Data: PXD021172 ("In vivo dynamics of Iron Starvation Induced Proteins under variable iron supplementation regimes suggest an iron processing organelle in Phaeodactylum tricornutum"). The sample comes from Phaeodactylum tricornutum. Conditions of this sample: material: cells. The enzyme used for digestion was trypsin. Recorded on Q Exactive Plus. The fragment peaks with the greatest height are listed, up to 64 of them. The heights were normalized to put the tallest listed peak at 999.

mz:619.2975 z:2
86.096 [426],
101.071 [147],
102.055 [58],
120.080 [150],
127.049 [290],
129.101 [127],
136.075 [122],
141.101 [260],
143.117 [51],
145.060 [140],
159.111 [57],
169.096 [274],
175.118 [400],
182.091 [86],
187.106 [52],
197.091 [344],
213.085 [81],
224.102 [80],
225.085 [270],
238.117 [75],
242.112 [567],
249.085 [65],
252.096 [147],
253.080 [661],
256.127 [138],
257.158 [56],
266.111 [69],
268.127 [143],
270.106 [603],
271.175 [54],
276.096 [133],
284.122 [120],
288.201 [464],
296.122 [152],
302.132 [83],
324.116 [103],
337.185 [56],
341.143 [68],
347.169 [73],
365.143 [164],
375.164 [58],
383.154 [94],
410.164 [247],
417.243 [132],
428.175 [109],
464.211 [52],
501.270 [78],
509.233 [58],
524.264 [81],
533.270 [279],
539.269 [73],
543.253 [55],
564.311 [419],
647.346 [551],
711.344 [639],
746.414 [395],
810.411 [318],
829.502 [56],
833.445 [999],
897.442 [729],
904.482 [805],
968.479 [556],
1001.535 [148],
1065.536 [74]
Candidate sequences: {"D[Carbamidomethyl]PASVM[Oxidation]FELR": "55%", "[Carbamidomethyl]-DPASVM[Oxidation]FELR": "35%"}
Too few site-determining ions to place the modification firmly.
Protein: Multifunctional fusion protein (rbcS, Q9TK51); Position in protein: 60-69; Observed mass: 1236.580 Da
Ion assignments for the first candidate:
ion	m/z
y7-CH4SO	833.445
y8-CH4SO	904.482
y7	897.442
y5	711.344
b2	270.106
a2	242.112
y8	968.479
y5-CH4SO	647.346
y2	288.201
imm. L/I	86.096
y4	564.311
y1	175.118
y6-CH4SO	746.414
y6	810.411
y9^2	533.270
internal-PA	169.096
internal-PA-CO	141.101
b4-H2O	410.164
imm. F	120.080
y9-CH4SO	1001.535
b2-H2O	252.096
a1	145.060
internal-PAS	256.127
y3	417.243
b4	428.175
y9-H2O^2	524.264
y9-CH4SO^2	501.270
internal-PAS-H2O	238.117
y9	1065.536
y5-H2O^2	347.169
b3	341.143
imm. E	102.055
b5-H2O	509.233
internal-SV-CO	159.111
y2-NH3	271.175
internal-SV	187.106